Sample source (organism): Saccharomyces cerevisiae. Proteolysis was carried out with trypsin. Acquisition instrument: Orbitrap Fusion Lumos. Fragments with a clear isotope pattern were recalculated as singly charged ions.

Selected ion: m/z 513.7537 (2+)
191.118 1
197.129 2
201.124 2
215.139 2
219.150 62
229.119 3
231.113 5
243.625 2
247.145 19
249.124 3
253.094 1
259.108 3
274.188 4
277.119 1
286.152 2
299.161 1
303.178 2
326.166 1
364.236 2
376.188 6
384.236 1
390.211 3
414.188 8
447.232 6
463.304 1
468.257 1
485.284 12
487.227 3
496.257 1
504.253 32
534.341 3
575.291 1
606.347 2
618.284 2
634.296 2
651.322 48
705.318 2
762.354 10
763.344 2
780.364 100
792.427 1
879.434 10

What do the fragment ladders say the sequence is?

Neutral precursor mass: 1025.493 Da, from m/z 513.7537 at charge 2+.

The y series is read from the C-terminus and starts from water plus a proton (19.018):
y2 303.178: +284.160 = a gap that may be Q + R (this step gives no order)
y3 390.211: +87.033 = S
y4 447.232: +57.021 = G
y5 504.253: +57.021 = G
y6 651.322: +147.069 = F
y7 780.364: +129.042 = E
y8 879.434: +99.070 = V
MH+ - last y ion: 147.07 = F

Start at 1.007 (a proton) and follow the b series from the N-terminus:
b2 247.145: +246.138 = a gap that may be F + V (this step gives no order)
b3 376.188: +129.043 = E

What the steps support is FVEFGGS<284.160>; they leave the rest open.

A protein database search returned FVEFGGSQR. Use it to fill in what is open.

The gap of 284.160 is QR, calculated 284.160.
Peptide mass: 1025.493 Da (calculated).

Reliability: high, 99%
Assigned peaks: 201.124: int. VE-CO, 219.150: a2, 229.119: int. VE, 243.625: y5-H2O^2, 247.145: b2, 249.124: int. EF-CO, 259.108: int. EF-H2O, 277.119: int. EF, 286.152: y2-NH3, 303.178: y2, 326.166: y6^2, 376.188: b3, 390.211: y3, 447.232: y4, 487.227: y5-NH3, 504.253: y5, 634.296: y6-NH3, 651.322: y6, 762.354: y7-H2O, 763.344: y7-NH3, 780.364: y7, 879.434: y8